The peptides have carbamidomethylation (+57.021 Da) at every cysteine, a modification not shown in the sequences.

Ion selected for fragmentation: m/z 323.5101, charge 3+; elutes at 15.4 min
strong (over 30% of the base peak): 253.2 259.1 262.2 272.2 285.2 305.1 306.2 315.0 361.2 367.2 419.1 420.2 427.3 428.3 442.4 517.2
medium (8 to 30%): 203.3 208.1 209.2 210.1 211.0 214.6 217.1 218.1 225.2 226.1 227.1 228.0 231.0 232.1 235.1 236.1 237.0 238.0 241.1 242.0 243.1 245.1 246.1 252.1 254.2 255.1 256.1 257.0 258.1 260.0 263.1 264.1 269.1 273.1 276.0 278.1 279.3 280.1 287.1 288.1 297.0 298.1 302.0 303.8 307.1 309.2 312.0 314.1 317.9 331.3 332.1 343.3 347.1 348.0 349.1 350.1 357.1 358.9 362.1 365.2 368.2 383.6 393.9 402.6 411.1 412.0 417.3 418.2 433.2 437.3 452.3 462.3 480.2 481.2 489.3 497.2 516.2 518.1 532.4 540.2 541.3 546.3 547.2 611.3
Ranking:
1. DHNIKVDK (confidence 99%)
Formula: C41H69N13O14
Monoisotopic mass: 967.5087 Da
Error: -0.2 ppm
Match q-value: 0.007
From protein: Large ribosomal subunit protein bL9 (rplI, P37437)
Location: 105-112
Organism: Bacillus subtilis
Neutral mass: 967.508 Da
Peak identities: 253.2 (b2), 262.2 (y2), 305.1 (b5++), 358.9 (y6++), 361.2 (y3), 362.1 (y3 13C), 367.2 (b3), 368.2 (b3 13C), 427.3 (y7++), 480.2 (b4), 489.3 (y4)

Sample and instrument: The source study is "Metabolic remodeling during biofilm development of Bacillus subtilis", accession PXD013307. The specimen is from Bacillus subtilis subsp. subtilis NCIB 3610 = ATCC 6051 = DSM 10. Recorded for this sample: strain: NCIB 3610; material: pellicle biofilm cells; time: 32 h. Proteins were subjected to digestion with trypsin. The technique used to fragment the peptides was HCD. Expect fragment mass errors of up to 0.5 m/z.